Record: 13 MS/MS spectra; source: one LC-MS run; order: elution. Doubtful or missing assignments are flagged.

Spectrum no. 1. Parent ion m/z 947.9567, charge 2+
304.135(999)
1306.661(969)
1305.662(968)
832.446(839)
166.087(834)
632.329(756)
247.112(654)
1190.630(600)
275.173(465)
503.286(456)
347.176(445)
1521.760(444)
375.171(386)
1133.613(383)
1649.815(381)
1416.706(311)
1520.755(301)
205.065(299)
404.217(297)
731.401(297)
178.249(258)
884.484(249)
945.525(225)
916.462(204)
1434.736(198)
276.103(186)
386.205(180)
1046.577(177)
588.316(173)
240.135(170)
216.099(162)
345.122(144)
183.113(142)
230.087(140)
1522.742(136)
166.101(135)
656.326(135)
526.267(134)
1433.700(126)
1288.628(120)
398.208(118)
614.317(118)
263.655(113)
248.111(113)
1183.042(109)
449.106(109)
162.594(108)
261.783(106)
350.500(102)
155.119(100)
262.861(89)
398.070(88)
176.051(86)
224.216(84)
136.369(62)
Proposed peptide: VM(ox)GASQN(deam)GSTITVEVEGAK
Assignment confidence: 99%
Not ruled out: none
Modifications: oxidation on M2 and deamidation on N7 | Calculated mass: 1893.8990 Da | Explained intensity: 73% | Order not fixed by the main ion series: V1-M2, S5-Q6, G17-K19
Assignments:
| m/z | ion |
|---|---|
| 304.135 | b3 |
| 1306.661 | y13 isotope |
| 1305.662 | y13 |
| 832.446 | y8 |
| 632.329 | y6 |
| 247.112 | b2 |
| 1190.630 | y12 |
| 275.173 | y3 |
| 503.286 | y5 |
| 347.176 | a4 |
| 1521.760 | y15 isotope |
| 375.171 | b4 |
| 1133.613 | y11 |
| 1416.706 | y14-NH3 |
| 1520.755 | y15 |
| 205.065 | M(ox)G internal |
| 404.217 | y4 |
| 731.401 | y7 |
| 945.525 | y9 |
| 276.103 | M(ox)GA internal |
| 386.205 | y4-H2O |
| 1046.577 | y10 |
| 240.135 | b3-CH4SO |
| 216.099 | SQ internal |
| 183.113 | b2-CH4SO |
| 526.267 | b6-CH4SO |
| 1288.628 | y13-NH3 |
| 398.208 | b5-CH4SO |
| 614.317 | y6-H2O |

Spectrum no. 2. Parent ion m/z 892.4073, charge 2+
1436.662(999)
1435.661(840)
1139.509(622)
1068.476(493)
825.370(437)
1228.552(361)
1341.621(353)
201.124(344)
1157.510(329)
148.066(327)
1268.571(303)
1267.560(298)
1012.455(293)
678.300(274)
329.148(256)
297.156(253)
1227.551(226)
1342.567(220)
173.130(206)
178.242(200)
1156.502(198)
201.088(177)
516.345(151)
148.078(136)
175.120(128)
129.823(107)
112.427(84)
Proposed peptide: TVM(ox)PAQAGWFGC(cam)QSAR selected as M+1
Assignment confidence: 99%
Not ruled out: none
Modifications: oxidation on M3 and carbamidomethylation on C12 | Calculated mass: 1781.7978 Da | Explained intensity: 60% | Order not fixed by the main ion series: T1-V2, P4-A5, G8-W9, G11-A15
Assignments:
| m/z | ion |
|---|---|
| 1436.662 | y13 isotope |
| 1435.661 | y13 |
| 1139.509 | y10 |
| 1068.476 | y9 |
| 825.370 | y7 |
| 201.124 | b2 |
| 1268.571 | y11 isotope |
| 1267.560 | y11 |
| 678.300 | y6 |
| 297.156 | PAQ internal |
| 173.130 | a2 |
| 175.120 | y1 |

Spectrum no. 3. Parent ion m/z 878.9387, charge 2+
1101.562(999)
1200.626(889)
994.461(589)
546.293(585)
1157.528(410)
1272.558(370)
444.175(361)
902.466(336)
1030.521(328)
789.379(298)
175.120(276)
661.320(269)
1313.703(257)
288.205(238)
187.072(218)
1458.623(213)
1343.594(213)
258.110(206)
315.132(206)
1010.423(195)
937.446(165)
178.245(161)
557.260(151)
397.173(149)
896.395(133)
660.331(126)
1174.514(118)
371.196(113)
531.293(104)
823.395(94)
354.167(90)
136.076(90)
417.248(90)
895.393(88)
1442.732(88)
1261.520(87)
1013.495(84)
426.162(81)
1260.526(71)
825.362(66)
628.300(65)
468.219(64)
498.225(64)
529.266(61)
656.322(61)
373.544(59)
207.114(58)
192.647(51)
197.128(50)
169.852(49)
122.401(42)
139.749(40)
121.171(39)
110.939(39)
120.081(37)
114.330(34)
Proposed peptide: GEQEIVAQLQN(deam)EEIR
Assignment confidence: 98%
Not ruled out: none
Modifications: deamidation on N11 | Calculated mass: 1755.8639 Da | Explained intensity: 58% | Order not fixed by the main ion series: G1-E2
Assignments:
| m/z | ion |
|---|---|
| 1101.562 | y9 |
| 1200.626 | y10 |
| 546.293 | y4 |
| 444.175 | b4 |
| 902.466 | y7 |
| 1030.521 | y8 |
| 789.379 | y6 |
| 175.120 | y1 |
| 661.320 | y5 |
| 1313.703 | y11 |
| 288.205 | y2 |
| 187.072 | b2 |
| 258.110 | EQ internal |
| 315.132 | b3 |
| 557.260 | b5 |
| 371.196 | QEI internal |
| 417.248 | y3 |
| 1013.495 | y8-NH3 |
| 426.162 | b4-H2O |
| 529.266 | y4-NH3 |

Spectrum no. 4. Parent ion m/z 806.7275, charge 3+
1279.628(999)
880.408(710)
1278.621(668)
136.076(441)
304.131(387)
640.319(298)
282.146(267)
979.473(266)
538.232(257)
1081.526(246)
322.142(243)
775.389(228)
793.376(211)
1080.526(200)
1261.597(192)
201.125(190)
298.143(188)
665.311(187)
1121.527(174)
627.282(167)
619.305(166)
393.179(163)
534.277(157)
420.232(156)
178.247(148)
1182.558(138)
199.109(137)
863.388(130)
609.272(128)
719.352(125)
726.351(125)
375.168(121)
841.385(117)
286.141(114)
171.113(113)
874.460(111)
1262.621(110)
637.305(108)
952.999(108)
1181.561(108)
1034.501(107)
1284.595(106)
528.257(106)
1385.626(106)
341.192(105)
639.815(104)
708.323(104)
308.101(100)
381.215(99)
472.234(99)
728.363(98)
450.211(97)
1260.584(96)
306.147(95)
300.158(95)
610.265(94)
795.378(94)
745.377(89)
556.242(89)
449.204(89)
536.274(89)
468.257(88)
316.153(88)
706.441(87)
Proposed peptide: ASYAYAVDISVPTTVSQMNC(cam)LK
Assignment confidence: 99%
Not ruled out: none
Modifications: carbamidomethylation on C20 | Calculated mass: 2417.1607 Da | Explained intensity: 71% | Order not fixed by the main ion series: A1-Y3, I9-V11, C20-K22
Assignments:
| m/z | ion |
|---|---|
| 1279.628 | y11 isotope |
| 880.408 | y7 |
| 1278.621 | y11 |
| 136.076 | imm. Y |
| 304.131 | b3-H2O |
| 282.146 | PTT-H2O internal |
| 979.473 | y8 |
| 538.232 | b5-H2O |
| 1081.526 | y9 isotope |
| 322.142 | b3 |
| 793.376 | y6 |
| 1080.526 | y9 |
| 1261.597 | y11-NH3 |
| 201.125 | IS internal |
| 298.143 | DIS-H2O internal |
| 665.311 | y5 |
| 627.282 | b6 |
| 393.179 | b4 |
| 534.277 | y4 |
| 420.232 | y3 |
| 1182.558 | y10 isotope |
| 199.109 | PT internal |
| 863.388 | y7-NH3 |
| 609.272 | b6-H2O |
| 726.351 | b7 |
| 375.168 | b4-H2O |
| 841.385 | b8 |
| 286.141 | AVD internal |
| 171.113 | AV internal |
| 1181.561 | y10 |
| 639.815 | y11++ |
| 306.147 | AYA internal |
| 300.158 | PTT internal |
| 556.242 | b5 |
| 449.204 | YAVD internal |
| 316.153 | DIS internal |

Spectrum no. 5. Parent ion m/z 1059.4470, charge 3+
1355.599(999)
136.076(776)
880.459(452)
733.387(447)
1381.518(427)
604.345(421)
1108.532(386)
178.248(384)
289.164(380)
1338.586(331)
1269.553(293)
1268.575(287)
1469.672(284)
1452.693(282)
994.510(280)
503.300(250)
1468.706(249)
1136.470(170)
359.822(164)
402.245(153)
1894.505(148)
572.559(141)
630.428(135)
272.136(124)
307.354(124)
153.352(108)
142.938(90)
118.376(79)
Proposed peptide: LEN(deam)GNYGLDC(cam)EDYYISC(cam)NNFETTINR selected as M+1
Assignment confidence: 75%
Not ruled out: LENGN(deam)YGLDC(cam)EDYYISC(cam)NNFETTINR selected as M+1 (15%)
Assignments, assuming the first:
| m/z | ion |
|---|---|
| 1355.599 | y11 |
| 136.076 | imm. Y |
| 880.459 | y7 |
| 733.387 | y6 |
| 1381.518 | b12 |
| 604.345 | y5 |
| 1108.532 | y9 |
| 289.164 | y2 |
| 1338.586 | y11-NH3 |
| 1268.575 | y10 |
| 994.510 | y8 |
| 503.300 | y4 |
| 1468.706 | y12 |
| 402.245 | y3 |
| 272.136 | y2-NH3 |

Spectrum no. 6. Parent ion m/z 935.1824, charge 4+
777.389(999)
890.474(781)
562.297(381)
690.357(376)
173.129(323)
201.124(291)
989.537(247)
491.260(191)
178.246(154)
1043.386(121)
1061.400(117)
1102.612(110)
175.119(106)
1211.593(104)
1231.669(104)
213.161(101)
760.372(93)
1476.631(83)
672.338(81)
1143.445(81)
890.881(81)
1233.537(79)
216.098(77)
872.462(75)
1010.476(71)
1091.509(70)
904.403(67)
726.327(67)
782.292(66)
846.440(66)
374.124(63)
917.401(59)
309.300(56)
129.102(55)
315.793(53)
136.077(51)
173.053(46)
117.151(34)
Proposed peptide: TVEEDENEDVEEDSTGIEEKDIELVISQANTTR selected as M+1
Assignment confidence: 90%
Not ruled out: none
Modifications: none | Calculated mass: 3735.6970 Da | Explained intensity: 74% | Order not fixed by the main ion series: T1-V2, E3-D9, V10-I22, E23-L24, N30-T32
Assignments:
| m/z | ion |
|---|---|
| 777.389 | y7 |
| 890.474 | y8 |
| 562.297 | y5 |
| 690.357 | y6 |
| 173.129 | a2 |
| 201.124 | b2 |
| 989.537 | y9 |
| 491.260 | y4 |
| 1043.386 | b9-H2O |
| 1061.400 | b9 |
| 175.119 | y1 |
| 1231.669 | y11 |
| 213.161 | LV internal |
| 1143.445 | b10-NH3 |
| 216.098 | SQ internal |
| 872.462 | y8-H2O |
| 374.124 | EED internal |

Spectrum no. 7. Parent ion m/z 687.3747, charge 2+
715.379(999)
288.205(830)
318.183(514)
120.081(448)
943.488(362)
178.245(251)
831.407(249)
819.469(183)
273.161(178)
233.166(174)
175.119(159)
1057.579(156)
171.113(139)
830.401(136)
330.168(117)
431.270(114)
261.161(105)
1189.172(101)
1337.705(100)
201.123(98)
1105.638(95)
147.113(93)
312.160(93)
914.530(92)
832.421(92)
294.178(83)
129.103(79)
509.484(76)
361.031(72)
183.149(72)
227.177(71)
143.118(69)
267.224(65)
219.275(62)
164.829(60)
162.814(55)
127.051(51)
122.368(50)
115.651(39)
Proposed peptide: GLFIIDPSQN(deam)LR
Assignment confidence: 98%
Not ruled out: none
Modifications: deamidation on N10 | Calculated mass: 1372.7351 Da | Explained intensity: 61% | Order not fixed by the main ion series: G1-L2, P7-N10
Assignments:
| m/z | ion |
|---|---|
| 715.379 | y6 |
| 288.205 | y2 |
| 318.183 | b3 |
| 120.081 | imm. F |
| 943.488 | y8 |
| 233.166 | LF-CO internal |
| 175.119 | y1 |
| 171.113 | b2 |
| 830.401 | y7 |
| 431.270 | b4 |
| 261.161 | LF internal |
| 227.177 | II internal |
| 143.118 | a2 |

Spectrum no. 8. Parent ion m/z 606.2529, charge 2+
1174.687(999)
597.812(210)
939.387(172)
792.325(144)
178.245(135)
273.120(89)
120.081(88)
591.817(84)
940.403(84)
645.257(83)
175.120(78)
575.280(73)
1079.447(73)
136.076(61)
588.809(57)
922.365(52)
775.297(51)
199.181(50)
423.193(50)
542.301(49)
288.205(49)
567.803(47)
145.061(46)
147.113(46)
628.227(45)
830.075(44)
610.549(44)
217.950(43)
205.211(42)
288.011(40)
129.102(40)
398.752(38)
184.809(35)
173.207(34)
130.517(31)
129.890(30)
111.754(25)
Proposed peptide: SGQFFFLDDN plus a sodium ion in place of a proton (+21.982 Da), site not determined
Assignment confidence: 90%
Not ruled out: none
Assignments:
| m/z | ion |
|---|---|
| 939.387 | y7 |
| 792.325 | y6 |
| 273.120 | b3 |
| 120.081 | imm. F |
| 645.257 | y5 |
| 1079.447 | b9 |
| 922.365 | y7-NH3 |
| 775.297 | y6-NH3 |
| 145.061 | b2 |
| 628.227 | y5-NH3 |

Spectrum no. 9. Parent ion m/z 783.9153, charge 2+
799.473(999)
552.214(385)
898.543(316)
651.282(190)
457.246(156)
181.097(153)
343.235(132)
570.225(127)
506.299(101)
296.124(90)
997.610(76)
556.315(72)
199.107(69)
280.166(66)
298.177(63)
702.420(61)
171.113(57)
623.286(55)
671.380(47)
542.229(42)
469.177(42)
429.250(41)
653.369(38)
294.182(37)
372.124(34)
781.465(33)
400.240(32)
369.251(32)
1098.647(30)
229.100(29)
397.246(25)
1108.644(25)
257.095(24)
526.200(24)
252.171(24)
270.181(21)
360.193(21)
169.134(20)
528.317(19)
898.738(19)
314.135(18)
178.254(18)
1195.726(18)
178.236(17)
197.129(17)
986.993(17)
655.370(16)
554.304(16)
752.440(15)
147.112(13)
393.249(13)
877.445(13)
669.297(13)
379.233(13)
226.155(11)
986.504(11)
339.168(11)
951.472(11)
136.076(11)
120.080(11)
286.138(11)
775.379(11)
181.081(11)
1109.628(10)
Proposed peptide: C(pyrocam)IDPTVVPPVYPVK
Assignment confidence: 75%
Not ruled out: none
Assignments:
| m/z | ion |
|---|---|
| 799.473 | y7 |
| 552.214 | b5-H2O |
| 898.543 | y8 |
| 651.282 | b6-H2O |
| 457.246 | PPVY internal |
| 181.097 | PT-H2O internal |
| 343.235 | y3 |
| 570.225 | b5 |
| 506.299 | y4 |
| 296.124 | DPT-H2O internal |
| 997.610 | y9 |
| 556.315 | PVYPV internal |
| 199.107 | PT internal |
| 280.166 | PTV-H2O internal |
| 298.177 | PTV internal |
| 702.420 | y6 |
| 171.113 | PT-CO internal |
| 542.229 | a5 |
| 469.177 | b4 |
| 653.369 | PPVYPV internal |
| 294.182 | VPP internal |
| 372.124 | b3 |
| 400.240 | y7++ |
| 229.100 | a2 |
| 397.246 | PTVV internal |
| 257.095 | b2 |
| 360.193 | PVY internal |
| 169.134 | VP-CO internal |
| 314.135 | DPT internal |
| 197.129 | VP internal |
| 147.112 | y1 |
| 393.249 | VVPP internal |
| 669.297 | b6 |
| 136.076 | imm. Y |

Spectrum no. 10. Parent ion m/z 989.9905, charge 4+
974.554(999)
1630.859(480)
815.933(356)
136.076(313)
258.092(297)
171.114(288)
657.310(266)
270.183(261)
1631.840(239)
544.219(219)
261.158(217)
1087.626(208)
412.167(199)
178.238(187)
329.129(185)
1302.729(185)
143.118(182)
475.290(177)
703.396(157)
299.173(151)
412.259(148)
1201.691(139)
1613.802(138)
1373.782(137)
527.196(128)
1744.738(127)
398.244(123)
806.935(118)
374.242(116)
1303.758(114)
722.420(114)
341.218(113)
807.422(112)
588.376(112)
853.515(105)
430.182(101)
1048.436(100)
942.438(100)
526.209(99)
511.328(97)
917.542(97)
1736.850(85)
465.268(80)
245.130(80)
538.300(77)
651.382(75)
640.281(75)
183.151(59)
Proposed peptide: AVVAGLASALGATYHSNDDSYYVPC(cam)ATNIGTLDITIGGK selected as M+1
Assignment confidence: 90%
Not ruled out: none
Modifications: carbamidomethylation on C25 | Calculated mass: 3954.9309 Da | Explained intensity: 77% | Order not fixed by the main ion series: A1-V2, A7-L10, G11-V23, P24-C25, T31-L32, G37-K39
Assignments:
| m/z | ion |
|---|---|
| 974.554 | y10 |
| 1630.859 | y16 |
| 815.933 | y16++ |
| 136.076 | imm. Y |
| 258.092 | PC(cam) internal |
| 171.114 | b2 |
| 657.310 | PC(cam)ATNI internal |
| 270.183 | b3 |
| 544.219 | PC(cam)ATN internal |
| 261.158 | y3 |
| 1087.626 | y11 |
| 329.129 | PC(cam)A internal |
| 1302.729 | y13 |
| 143.118 | a2 |
| 475.290 | y5 |
| 703.396 | y7 |
| 1201.691 | y12 |
| 1613.802 | y16-NH3 |
| 1373.782 | y14 |
| 398.244 | b5 |
| 806.935 | y16-H2O++ |
| 374.242 | y4 |
| 722.420 | b9-H2O |
| 341.218 | b4 |
| 807.422 | y16-NH3++ |
| 588.376 | y6 |
| 853.515 | b10 |
| 430.182 | PC(cam)AT internal |
| 942.438 | b20-NH3++ |
| 511.328 | b6 |
| 917.542 | y9 |
| 651.382 | b8-H2O |

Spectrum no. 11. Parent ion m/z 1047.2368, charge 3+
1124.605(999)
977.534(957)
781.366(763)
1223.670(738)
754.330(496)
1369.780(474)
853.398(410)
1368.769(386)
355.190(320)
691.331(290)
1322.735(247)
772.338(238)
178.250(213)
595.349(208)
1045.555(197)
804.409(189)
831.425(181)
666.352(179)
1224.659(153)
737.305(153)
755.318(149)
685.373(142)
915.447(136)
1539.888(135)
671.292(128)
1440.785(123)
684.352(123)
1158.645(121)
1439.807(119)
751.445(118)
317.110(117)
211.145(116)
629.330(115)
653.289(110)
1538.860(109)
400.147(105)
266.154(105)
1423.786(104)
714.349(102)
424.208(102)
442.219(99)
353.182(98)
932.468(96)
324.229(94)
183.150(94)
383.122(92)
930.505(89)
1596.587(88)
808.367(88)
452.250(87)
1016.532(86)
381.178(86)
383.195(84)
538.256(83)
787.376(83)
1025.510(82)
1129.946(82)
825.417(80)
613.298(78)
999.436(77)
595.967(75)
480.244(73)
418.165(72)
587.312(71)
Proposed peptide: VDPSVSVFVDVQNTLVAPLIIQLGTEEQK selected as M+1
Assignment confidence: 90%
Not ruled out: none
Modifications: none | Calculated mass: 3137.6860 Da | Explained intensity: 25% | Order not fixed by the main ion series: V1-V7, D10-L15, P18-L19, G24-K29
Assignments:
| m/z | ion |
|---|---|
| 1369.780 | y12 isotope |
| 1368.769 | y12 |
| 691.331 | y6 |
| 1045.555 | y9 |
| 804.409 | y7 |
| 831.425 | b8 |
| 666.352 | b7-H2O |
| 915.447 | y8-NH3 |
| 684.352 | b7 |
| 1158.645 | y10 |
| 1439.807 | y13 |
| 1538.860 | y14 |
| 932.468 | y8 |
| 324.229 | PLI internal |
| 930.505 | b9 |
| 381.178 | b4-H2O |
| 787.376 | y7-NH3 |
| 480.244 | b5-H2O |

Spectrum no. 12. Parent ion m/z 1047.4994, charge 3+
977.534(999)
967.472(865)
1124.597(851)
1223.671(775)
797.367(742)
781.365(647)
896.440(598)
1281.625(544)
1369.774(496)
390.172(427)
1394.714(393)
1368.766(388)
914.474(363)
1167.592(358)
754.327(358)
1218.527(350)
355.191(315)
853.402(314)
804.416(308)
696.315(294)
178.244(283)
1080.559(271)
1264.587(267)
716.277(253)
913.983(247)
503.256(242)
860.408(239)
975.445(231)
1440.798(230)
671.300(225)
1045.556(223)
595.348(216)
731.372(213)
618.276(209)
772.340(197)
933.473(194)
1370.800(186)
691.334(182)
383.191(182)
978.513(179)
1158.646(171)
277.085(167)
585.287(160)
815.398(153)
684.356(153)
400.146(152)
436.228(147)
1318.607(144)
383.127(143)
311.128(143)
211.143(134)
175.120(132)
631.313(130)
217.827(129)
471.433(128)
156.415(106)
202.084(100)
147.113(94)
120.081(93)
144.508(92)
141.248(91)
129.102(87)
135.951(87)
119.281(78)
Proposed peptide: M(ox)ELIDLEDDQIDAEVLNSLAVTMENFR selected as M+1
Assignment confidence: 99%
Not ruled out: none
Modifications: oxidation on M1 | Calculated mass: 3138.4737 Da | Explained intensity: 38% | Order not fixed by the main ion series: M1-E2, D9-Q10, I11-V15, M23-E24, N25-F26
Assignments:
| m/z | ion |
|---|---|
| 967.472 | y8 |
| 797.367 | y6 |
| 896.440 | y7 |
| 1281.625 | y11 |
| 390.172 | b3 |
| 1394.714 | y12 |
| 1167.592 | y10 |
| 1218.527 | b10 |
| 696.315 | y5 |
| 1080.559 | y9 |
| 1264.587 | y11-NH3 |
| 503.256 | b4 |
| 860.408 | b7 |
| 975.445 | b8 |
| 731.372 | b6 |
| 618.276 | b5 |
| 277.085 | b2 |
| 436.228 | y3 |
| 175.120 | y1 |
| 120.081 | imm. F |

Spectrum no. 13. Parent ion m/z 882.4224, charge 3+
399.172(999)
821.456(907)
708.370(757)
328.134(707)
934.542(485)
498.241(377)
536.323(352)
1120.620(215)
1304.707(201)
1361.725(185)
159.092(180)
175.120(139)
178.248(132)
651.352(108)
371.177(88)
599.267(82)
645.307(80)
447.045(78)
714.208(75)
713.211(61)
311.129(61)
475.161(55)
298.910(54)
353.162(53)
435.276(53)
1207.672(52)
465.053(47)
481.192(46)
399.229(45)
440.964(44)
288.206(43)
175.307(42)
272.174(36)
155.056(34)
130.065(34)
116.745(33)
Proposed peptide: C(pyrocam)ALAVFSM(ox)GSGGFGPSWILGDTFIR
Assignment confidence: 70%
Not ruled out: none
Assignments:
| m/z | ion |
|---|---|
| 399.172 | b4 |
| 821.456 | y7 |
| 708.370 | y6 |
| 328.134 | b3 |
| 934.542 | y8 |
| 498.241 | b5 |
| 536.323 | y4 |
| 1120.620 | y9 |
| 1304.707 | y11 |
| 1361.725 | y12 |
| 159.092 | imm. W |
| 175.120 | y1 |
| 651.352 | y5 |
| 371.177 | a4 |
| 645.307 | b6 |
| 435.276 | y3 |
| 399.229 | ILGD internal |
| 288.206 | y2 |

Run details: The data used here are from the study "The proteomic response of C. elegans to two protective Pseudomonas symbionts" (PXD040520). Material from Caenorhabditis elegans was analysed. The study asks how two protective Pseudomonas isolates from the natural C. elegans microbiota change the host proteome. Wild-type worms were raised on peptone-free medium plates with lawns of P. lurida MYb11, P. fluorescens MYb115 or the control E. coli OP50, and were harvested as young adults, with four biological replicates per diet. Sample conditions: material: whole body; genotype: wild type; treatment: Pseudomonas lurida MYb11; time: 12 h post L4 (young adult); medium: peptone-free medium plates. Cleaved with trypsin. MS/MS on Orbitrap Fusion Lumos, fragmentation by HCD.